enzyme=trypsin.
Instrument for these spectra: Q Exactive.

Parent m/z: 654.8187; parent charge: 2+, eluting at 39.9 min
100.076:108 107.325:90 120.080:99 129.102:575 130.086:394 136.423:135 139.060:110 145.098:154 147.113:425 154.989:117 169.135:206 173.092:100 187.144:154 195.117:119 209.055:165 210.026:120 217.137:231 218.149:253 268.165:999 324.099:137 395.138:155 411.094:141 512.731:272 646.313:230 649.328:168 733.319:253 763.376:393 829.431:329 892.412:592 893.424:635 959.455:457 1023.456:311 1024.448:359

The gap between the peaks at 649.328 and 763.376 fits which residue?
The separation is 114.048, consistent with asparagine (N) at residue mass 114.043.

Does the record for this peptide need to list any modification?
Yes, oxidation on M7.

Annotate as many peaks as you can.
147.113 → y(1) +K
218.149 → y(2) +A
649.328 → y(6)
763.376 → y(7) +N
892.412 → y(8) +E
1023.456 → y(9) +M
173.092 → b(2) +AT
129.102 → y(1)-H2O
130.086 → y(1)-NH3
959.455 → y(9)-CH4SO
268.165 → b(3)-H2O
145.098 → a(2)
646.313 → prec-NH3++

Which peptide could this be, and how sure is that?
ATIMENM(+15.99)ANVAK
Confidence: very high

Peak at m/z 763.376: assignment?
The signal at m/z 763.376 corresponds to y(7), namely the last 7 residues (NMANVAK), charge 1+.

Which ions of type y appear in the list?
y1, y2, y6, y7, y8 and y9.

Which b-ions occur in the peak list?
b2.